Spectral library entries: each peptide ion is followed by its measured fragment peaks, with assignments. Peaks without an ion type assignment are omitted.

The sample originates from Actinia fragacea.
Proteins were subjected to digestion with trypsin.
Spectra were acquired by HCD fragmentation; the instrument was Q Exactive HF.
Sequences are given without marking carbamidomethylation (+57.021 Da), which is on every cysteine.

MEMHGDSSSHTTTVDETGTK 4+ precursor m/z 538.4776
<pre>
102.055/16 [imm(E)]
104.053/67 [imm(M)]
110.071/100 [imm(H)]
129.102/43 [y1-H2O]
130.086/18 [y1-NH3]
131.081/6 [internal TG-CO]
147.112/34 [y1]
159.076/10 [internal TG]
185.091/17 [internal TT-H2O]
195.087/9 [internal HG]
203.102/5 [internal TT]
217.081/6 [internal DE-CO]
233.094/23 [a2]
245.076/8 [internal DE]
248.159/14 [y2]
261.089/14 [b2]
269.105/13 [internal MH]
305.180/27 [y3]
380.136/8 [internal EMH-H2O]
388.217/5 [y4-H2O]
398.145/7 [internal EMH]
406.228/42 [y4]
517.260/9 [y5-H2O]
535.269/20 [y5]
550.198/7 [b10 2+]
587.260/6 [y17 3+]
600.718/6 [b11 2+]
632.284/6 [y6-H2O]
642.237/9 [b12-H2O 2+]
650.296/49 [y6]
692.762/10 [b13-H2O 2+]
749.363/14 [y7]
802.850/7 [y16-H2O 2+]
811.857/8 [y16 2+]
850.409/20 [y8]
951.457/19 [y9]
962.325/5 [b9]
1052.509/12 [y10]
</pre>
Confidence in the match: 0.99

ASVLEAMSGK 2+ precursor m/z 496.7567
<pre>
102.055/16 [imm(E)]
104.053/35 [imm(M)]
129.102/75 [y1-H2O]
130.086/20 [y1-NH3]
131.081/23 [a2]
141.065/9 [b2-H2O]
147.112/40 [y1]
159.076/31 [b2]
187.107/19 [y2-NH3]
204.133/16 [y2]
240.133/62 [b3-H2O]
258.144/37 [b3]
291.165/46 [y3]
314.170/15 [internal LEA]
422.204/21 [y4]
493.241/50 [y5]
604.272/15 [y6-H2O]
622.283/78 [y6]
735.366/100 [y7]
834.435/24 [y8]
</pre>
Confidence in the match: 0.99

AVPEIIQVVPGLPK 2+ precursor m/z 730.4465
<pre>
102.055/30 [imm(E)]
129.102/16 [y1-H2O]
143.117/23 [a2]
147.112/12 [y1]
171.112/10 [b2]
244.164/80 [y2]
327.202/8 [internal QVV]
340.185/79 [internal PEI]
341.217/10 [internal IQV]
453.269/27 [internal PEII]
511.321/100 [y5]
581.327/14 [internal PEIIQ]
610.388/37 [y6]
636.880/8 [y12-NH3 2+]
645.389/30 [y12 2+]
680.392/20 [internal PEIIQV]
709.454/32 [y7]
820.488/15 [y8-NH3]
837.513/47 [y8]
950.599/61 [y9]
1063.682/28 [y10]
1289.769/10 [y12]
</pre>
Confidence in the match: 0.99

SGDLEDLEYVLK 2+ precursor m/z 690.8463
<pre>
102.055/5 [imm(E)]
117.065/8 [a2]
129.102/7 [y1-H2O]
130.086/7 [y1-NH3]
136.075/4 [imm(Y)]
145.060/24 [b2]
147.112/14 [y1]
201.122/24 [internal DL-CO]
213.159/3 [internal VL]
215.138/8 [internal LE-CO]
229.117/10 [internal DL]
242.076/3 [b3-H2O]
242.185/3 [y2-H2O]
243.133/13 [internal LE]
260.086/100 [b3]
260.196/19 [y2]
263.137/7 [internal YV]
293.112/4 [internal EY]
340.149/3 [internal DLE-H2O]
345.175/9 [a4]
355.159/3 [b4-H2O]
358.158/14 [internal DLE]
359.263/12 [y3]
373.171/7 [b4]
392.179/3 [internal EYV]
406.196/3 [internal LEY]
484.200/4 [b5-H2O]
487.200/6 [internal EDLE]
502.210/4 [b5]
505.263/3 [internal LEYV]
521.221/10 [internal DLEY]
522.326/19 [y4]
651.367/13 [y5]
764.451/15 [y6]
879.477/40 [y7]
990.508/9 [y8-H2O]
1008.519/46 [y8]
1121.603/12 [y9]
1236.627/5 [y10]
</pre>
Confidence in the match: 0.99

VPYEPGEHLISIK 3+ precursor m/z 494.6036
<pre>
102.055/42 [imm(E)]
110.071/35 [imm(H)]
129.102/75 [y1-H2O]
130.086/49 [y1-NH3]
136.075/61 [imm(Y)]
147.112/81 [y1]
169.133/28 [a2]
197.127/25 [b2]
260.195/16 [y2]
347.227/16 [y3]
390.163/40 [internal PYE]
460.310/19 [y4]
461.579/63 [y12 3+]
497.287/100 [y9 2+]
552.802/45 [y10-H2O 2+]
573.392/18 [y5]
647.344/13 [internal PGEHLI]
710.448/12 [y6]
993.565/60 [y9]
</pre>
Confidence in the match: 0.99